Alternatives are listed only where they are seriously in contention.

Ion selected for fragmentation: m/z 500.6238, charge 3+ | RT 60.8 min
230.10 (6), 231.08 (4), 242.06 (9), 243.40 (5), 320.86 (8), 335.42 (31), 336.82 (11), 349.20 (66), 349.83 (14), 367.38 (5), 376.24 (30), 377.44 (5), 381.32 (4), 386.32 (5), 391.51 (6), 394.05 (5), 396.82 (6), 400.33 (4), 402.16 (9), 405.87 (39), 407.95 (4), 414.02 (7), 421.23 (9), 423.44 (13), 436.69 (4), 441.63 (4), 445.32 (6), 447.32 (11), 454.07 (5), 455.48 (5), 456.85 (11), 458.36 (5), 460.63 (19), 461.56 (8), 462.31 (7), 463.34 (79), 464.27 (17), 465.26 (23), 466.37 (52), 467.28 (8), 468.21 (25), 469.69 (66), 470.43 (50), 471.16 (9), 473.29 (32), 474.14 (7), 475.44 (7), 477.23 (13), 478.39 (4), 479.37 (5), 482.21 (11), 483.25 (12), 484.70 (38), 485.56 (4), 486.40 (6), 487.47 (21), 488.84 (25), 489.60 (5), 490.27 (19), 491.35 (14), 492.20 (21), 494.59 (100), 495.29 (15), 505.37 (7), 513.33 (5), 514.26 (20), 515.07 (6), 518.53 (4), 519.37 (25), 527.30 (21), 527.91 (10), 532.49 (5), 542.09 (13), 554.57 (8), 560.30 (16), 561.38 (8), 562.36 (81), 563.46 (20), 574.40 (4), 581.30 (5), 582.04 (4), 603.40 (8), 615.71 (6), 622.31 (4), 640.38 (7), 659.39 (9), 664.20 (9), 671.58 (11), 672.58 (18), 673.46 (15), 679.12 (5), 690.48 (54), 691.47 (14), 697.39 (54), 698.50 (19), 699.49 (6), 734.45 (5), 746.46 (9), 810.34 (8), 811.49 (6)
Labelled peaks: 376.24 y1 +K(tmt), 463.34 y2 +S, 562.36 y3 +V, 690.48 y4 +Q, 471.16 y6^2 +HI, 560.30 b3 +(tmt)-SQD, 697.39 b4 +H, 349.20 b4^2, 405.87 b5^2 +I, 469.69 b6^2 +Q, 519.37 b7^2 or y7-H2O^2, 494.59 parent-H2O^3, 377.44 y1 isotope, 464.27 y2 isotope, 563.46 y3 isotope, 691.47 y4 isotope, 698.50 b4 isotope
Leading candidate: (tmt)-SQDHIQVSK(tmt), probability 0.99
Molecular formula: C59[13C]8H112N16[15N]2O20
Mass error: -0.9 ppm
Explained intensity: 43%
Species: Homo sapiens
Precursor neutral mass: 1498.850 Da
Stretches of unproven order: S1-D3

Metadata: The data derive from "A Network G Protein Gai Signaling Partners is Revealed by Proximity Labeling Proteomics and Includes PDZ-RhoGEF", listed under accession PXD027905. The sample was prepared from Homo sapiens. Proteolytic enzyme: trypsin. Data were collected with CID fragmentation on Orbitrap Fusion. Fragment m/z values are accurate only to about 0.5.